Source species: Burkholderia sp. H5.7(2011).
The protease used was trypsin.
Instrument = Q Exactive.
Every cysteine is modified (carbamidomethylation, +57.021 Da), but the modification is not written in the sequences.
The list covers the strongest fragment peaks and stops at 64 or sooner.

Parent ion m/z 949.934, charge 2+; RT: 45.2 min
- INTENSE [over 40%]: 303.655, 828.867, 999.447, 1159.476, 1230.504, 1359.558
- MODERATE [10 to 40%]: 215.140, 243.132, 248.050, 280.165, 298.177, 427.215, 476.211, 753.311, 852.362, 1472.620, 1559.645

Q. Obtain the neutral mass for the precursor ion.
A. 1897.853 Da, from (m/z − 1.00728) × 2.

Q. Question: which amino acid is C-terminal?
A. R, that is, arginine.

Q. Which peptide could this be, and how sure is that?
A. IEPSLEACFVNYGEDR
Conf.: very strong

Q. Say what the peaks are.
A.
* 215.140 = a2
* 243.132 = b2
* 427.215 = b4
* 476.211 = y4
* 753.311 = y6
* 828.867 = y14++
* 999.447 = y8
* 1159.476 = y9
* 1230.504 = y10
* 1359.558 = y11
* 1472.620 = y12
* 1559.645 = y13

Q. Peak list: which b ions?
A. b2 and b4.

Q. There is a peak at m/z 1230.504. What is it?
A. You are looking at y10 at m/z 1230.504, which corresponds to the last 10 residues (ACFVNYGEDR), charge 1+.

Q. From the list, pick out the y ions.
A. y4, y6, y8, y9, y10, y11, y12, y13 and y14.